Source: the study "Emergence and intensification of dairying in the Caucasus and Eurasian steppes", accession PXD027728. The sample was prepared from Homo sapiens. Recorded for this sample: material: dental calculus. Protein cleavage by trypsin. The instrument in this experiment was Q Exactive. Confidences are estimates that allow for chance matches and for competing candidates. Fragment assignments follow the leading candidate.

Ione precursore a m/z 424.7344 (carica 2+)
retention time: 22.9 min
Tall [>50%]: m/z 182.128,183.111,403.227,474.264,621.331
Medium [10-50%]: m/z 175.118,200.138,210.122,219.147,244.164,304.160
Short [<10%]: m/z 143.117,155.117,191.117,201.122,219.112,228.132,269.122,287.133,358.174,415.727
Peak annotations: y1 (175.118), y2 (304.160), y3 (403.227), y4 (474.264), y5 (621.331), b2 (228.132), y2-17 (287.133), b2-18 (210.122), b3-17 (358.174), a2 (200.138), precursor-18(2+) (415.727), int FA-28 (191.117), int FA (219.112)
First choice: QVFAVQ(+0.98)R
Match confidence: 0.99
Alternatives: none
PTMs: deamidation on Q6
Molecular formula: C38H61N11O11
Calculated mass: 847.4552 Da
Bonds covered: 5 of 6
Protein match: Neutrophil elastase (ELANE, P08246)
Measured neutral mass: 847.454 Da
Order not fixed by the main ion series: Q1-V2